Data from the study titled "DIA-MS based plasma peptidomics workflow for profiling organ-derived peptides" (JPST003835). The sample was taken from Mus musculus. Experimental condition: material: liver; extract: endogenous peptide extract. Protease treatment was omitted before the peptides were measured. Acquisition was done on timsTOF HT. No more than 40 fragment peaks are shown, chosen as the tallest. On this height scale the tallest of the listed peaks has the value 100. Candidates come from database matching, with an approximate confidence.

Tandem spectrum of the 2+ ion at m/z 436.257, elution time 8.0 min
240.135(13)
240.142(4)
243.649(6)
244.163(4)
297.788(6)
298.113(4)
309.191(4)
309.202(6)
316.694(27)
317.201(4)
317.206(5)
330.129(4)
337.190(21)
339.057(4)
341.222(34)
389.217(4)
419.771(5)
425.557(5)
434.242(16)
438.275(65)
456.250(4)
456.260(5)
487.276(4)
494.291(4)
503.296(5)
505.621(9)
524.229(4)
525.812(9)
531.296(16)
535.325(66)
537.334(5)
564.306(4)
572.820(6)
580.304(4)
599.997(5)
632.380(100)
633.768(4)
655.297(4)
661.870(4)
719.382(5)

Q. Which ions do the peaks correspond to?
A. 244.16: y2; 341.22: y3; 438.28: y4; 535.33: y5; 632.38: y6; 316.69: y6^2+; 240.14: b2; 337.19: b3; 434.24: b4; 531.30: b5; 309.19: a3; 389.22: int(PPPP)

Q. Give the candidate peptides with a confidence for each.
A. (-17.03)-QKPPPPPK (firm, 99%)

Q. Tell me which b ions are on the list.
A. b2, b3, b4 and b5.